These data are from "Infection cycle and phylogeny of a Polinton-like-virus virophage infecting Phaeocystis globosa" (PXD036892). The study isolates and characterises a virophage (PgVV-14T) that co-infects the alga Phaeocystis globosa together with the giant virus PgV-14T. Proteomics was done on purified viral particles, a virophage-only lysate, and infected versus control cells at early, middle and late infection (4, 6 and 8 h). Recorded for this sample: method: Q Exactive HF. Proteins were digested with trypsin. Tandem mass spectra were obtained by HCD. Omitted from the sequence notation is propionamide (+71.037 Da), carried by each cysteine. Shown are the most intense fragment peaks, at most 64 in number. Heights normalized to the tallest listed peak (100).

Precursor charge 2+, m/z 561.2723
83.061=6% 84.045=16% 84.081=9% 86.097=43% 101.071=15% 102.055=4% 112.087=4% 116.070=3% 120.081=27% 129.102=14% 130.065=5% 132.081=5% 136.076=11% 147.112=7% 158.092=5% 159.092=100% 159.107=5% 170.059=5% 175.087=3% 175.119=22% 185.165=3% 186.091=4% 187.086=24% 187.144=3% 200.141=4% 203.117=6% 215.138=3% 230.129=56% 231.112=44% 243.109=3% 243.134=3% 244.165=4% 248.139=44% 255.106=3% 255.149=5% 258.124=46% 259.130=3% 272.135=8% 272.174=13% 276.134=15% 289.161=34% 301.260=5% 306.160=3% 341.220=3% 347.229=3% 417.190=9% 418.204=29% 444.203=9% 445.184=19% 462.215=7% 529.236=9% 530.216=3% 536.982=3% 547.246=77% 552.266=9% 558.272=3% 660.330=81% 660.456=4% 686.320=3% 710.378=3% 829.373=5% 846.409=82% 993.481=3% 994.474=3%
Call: QFWIEENR 0.99
Mods: none | Matched intensity: 71% | Cleavages seen: 7 of 7 | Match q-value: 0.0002 | Neutral mass: 1120.530 Da
Assigned peaks: Imm-E-H2O at 84.045, Imm-L/I at 86.097, a1+ at 101.071, Imm-E at 102.055, Imm-R-NH3 at 112.087, Imm-F at 120.081, y1-NH3+ at 158.092, Imm-W at 159.092, y1+ at 175.119, int IE-CO at 215.138, int IE at 243.134, a2+ at 248.139, b2-H2O+ at 258.124, y2-NH3+ at 272.135, b2+ at 276.134, y2+ at 289.161, y3+ at 418.204, b3-H2O+ at 444.203, b3-NH3+ at 445.184, b3+ at 462.215, y4-H2O+ at 529.236, y4-NH3+ at 530.216, y4+ at 547.246, precursor-H2O++ at 552.266, b4-NH3+ at 558.272, y5+ at 660.330, y6+ at 846.409, y7+ at 993.481